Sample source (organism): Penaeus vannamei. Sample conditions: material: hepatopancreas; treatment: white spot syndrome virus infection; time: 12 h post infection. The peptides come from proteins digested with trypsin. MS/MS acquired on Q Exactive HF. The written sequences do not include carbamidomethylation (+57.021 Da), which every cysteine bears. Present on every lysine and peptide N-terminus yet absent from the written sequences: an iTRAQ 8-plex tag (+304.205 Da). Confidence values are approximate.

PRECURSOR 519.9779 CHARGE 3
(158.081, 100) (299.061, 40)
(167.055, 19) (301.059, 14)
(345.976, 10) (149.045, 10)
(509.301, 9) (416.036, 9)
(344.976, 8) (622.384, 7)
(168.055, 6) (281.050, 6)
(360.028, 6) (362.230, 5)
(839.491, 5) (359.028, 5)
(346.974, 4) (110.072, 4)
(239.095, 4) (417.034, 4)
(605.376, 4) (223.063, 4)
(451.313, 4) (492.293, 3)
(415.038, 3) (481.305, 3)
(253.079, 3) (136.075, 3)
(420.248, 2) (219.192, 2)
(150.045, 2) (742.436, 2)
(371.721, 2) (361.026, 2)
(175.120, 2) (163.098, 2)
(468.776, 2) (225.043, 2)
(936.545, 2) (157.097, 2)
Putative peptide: GFLPPHLFGLR
Estimated confidence: 0.99
Modifications: only the fixed ones; Elemental formula: C69[13C]7H116N19[15N]O15; Theoretical neutral mass: 1556.9134 Da; Precursor error: -1.0 ppm; Intensity explained: 16%; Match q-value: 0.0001; Neutral mass: 1556.912 Da; Cleavage: one end was not made by the enzyme
Fragment ions:
y1 175.120
y4 492.293
y5 605.376
y6 742.436
y6++ 371.721
y7 839.491
y7++ 420.248
y8 936.545
y8++ 468.776
b1 362.230
b2 509.301
b3 622.384
a2 481.305
Imm-H 110.072